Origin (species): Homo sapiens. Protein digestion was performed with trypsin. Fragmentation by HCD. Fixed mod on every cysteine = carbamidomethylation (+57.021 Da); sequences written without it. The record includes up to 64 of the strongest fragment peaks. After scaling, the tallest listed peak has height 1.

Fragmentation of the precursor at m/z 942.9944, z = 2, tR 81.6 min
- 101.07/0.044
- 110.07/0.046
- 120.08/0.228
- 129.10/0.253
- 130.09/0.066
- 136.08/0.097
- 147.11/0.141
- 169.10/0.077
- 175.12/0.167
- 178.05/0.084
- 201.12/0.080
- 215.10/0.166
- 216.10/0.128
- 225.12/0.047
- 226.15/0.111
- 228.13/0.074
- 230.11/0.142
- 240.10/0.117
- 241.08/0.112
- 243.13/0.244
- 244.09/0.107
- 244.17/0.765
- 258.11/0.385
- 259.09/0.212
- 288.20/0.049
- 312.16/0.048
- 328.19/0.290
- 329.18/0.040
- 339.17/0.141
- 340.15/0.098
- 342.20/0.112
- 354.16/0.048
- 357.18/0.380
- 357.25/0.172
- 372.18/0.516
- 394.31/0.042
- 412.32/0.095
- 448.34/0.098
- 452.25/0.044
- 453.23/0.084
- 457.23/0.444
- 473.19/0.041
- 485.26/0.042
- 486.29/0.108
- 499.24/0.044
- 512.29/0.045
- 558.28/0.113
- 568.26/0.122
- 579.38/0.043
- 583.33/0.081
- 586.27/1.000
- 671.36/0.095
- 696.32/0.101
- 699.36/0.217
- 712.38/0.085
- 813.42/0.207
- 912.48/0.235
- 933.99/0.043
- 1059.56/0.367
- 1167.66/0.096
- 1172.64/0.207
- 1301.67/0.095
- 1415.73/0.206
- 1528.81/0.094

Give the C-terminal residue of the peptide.
R, arginine.

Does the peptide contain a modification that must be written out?
No modification to report.

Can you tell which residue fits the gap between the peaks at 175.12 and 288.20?
The spacing comes out at 113.08. That corresponds to leucine or isoleucine (L/I), residue mass 113.08.

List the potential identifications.
QEVINELFVTEASHLR
Confidence: 99%

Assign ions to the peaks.
| m/z | ion |
|---|---|
| 101.07 | a1 |
| 110.07 | imm H |
| 120.08 | imm F |
| 175.12 | y1 |
| 230.11 | a2 |
| 240.10 | b2-H2O |
| 241.08 | b2-NH3 |
| 258.11 | b2 |
| 288.20 | y2 |
| 329.18 | a3 |
| 339.17 | b3-H2O |
| 340.15 | b3-NH3 |
| 342.20 | int EVI |
| 357.18 | b3 |
| 452.25 | b4-H2O |
| 453.23 | b4-NH3 |
| 512.29 | y4 |
| 583.33 | y5 |
| 696.32 | b6-NH3 |
| 699.36 | y12-H2O^2 |
| 712.38 | y6 |
| 813.42 | y7 |
| 912.48 | y8 |
| 933.99 | prec-H2O^2 |
| 1059.56 | y9 |
| 1172.64 | y10 |
| 1415.73 | y12 |
| 1528.81 | y13 |

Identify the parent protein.
Rho guanine nucleotide exchange factor 11 (ARHGEF11, O15085), residues 736 to 751.